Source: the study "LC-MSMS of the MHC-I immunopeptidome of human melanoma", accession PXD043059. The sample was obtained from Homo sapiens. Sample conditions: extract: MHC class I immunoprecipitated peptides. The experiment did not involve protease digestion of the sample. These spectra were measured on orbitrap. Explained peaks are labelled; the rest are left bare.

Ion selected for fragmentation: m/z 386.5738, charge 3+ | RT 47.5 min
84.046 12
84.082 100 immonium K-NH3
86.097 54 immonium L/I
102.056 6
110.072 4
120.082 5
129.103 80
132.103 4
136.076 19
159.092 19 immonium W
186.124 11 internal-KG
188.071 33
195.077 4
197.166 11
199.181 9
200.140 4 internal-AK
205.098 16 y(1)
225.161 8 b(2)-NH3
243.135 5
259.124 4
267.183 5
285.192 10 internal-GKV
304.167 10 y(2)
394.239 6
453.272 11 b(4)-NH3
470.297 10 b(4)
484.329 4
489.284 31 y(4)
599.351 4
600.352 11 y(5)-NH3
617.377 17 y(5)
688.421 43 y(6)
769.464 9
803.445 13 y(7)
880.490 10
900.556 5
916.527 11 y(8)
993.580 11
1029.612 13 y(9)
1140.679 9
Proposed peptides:
* KLLDAKGKVW: 0.99
Modified residues: none; Formula: C55H92N14O13; Calculated monoisotopic mass: 1156.6968 Da; Bonds covered: 8 of 9; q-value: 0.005; Source protein: Epidermal growth factor receptor kinase substrate 8 (EPS8, Q12929); Order not fixed by the main ion series: G7-K8